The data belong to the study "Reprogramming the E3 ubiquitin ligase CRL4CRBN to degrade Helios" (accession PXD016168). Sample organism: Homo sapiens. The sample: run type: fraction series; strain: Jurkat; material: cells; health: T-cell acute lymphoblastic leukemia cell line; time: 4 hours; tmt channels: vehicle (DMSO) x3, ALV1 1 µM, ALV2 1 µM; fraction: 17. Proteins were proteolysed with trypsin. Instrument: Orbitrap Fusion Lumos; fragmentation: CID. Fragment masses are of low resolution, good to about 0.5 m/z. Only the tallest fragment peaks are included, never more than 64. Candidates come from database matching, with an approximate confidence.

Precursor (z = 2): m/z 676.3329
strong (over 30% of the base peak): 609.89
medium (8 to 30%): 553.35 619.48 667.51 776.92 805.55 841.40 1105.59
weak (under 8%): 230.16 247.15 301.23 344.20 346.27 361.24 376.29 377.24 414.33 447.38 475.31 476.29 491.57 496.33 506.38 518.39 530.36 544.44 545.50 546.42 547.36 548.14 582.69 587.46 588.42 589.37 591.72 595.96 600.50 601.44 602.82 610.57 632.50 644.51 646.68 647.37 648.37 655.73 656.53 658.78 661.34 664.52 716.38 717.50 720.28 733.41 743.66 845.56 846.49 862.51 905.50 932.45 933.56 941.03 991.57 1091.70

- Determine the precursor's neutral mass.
  It comes to 1350.651 Da, via (m/z − 1.00728) × 2.

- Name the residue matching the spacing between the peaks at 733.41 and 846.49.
  Observed 113.08, residue mass 113.08, matched to leucine or isoleucine (L/I).

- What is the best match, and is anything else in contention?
  [TMT6plex]-FEIGEGENLD (confidence 0.99)

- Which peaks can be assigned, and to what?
  667.51 is precursor-H2O²⁺, 1105.59 is b8, 805.55 is b5, 619.48 is b3, 991.57 is b7, 733.41 is y7, 506.38 is b2, 716.38 is y7-NH3, 530.36 is y5-NH3, 547.36 is y5, 846.49 is y8, 717.50 is y7-NH3 13C